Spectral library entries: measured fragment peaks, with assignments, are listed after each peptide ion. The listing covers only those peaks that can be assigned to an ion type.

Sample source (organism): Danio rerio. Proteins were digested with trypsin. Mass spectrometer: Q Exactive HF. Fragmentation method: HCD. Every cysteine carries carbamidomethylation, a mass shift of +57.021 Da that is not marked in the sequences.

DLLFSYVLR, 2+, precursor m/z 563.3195
175.119 = 10 <y1>
201.124 = 100 <a2>
229.119 = 65 <b2>
271.175 = 8 <y2-NH3>
288.203 = 8 <y2>
342.203 = 13 <b3>
550.333 = 20 <y4>
637.368 = 72 <y5>
784.440 = 97 <y6>
897.514 = 60 <y7>
Estimated probability: 99%

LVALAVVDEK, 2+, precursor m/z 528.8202
147.113 = 22 <y1>
185.165 = 96 <a2>
195.150 = 21 <b2-H2O>
213.160 = 49 <b2>
256.167 = 11 <int(ALA)>
276.157 = 14 <y2>
284.197 = 28 <b3>
355.236 = 18 <int(VALA)>
391.184 = 12 <y3>
490.256 = 17 <y4>
589.316 = 26 <y5>
660.362 = 46 <y6>
773.438 = 20 <y7>
844.480 = 100 <y8>
Estimated probability: 99%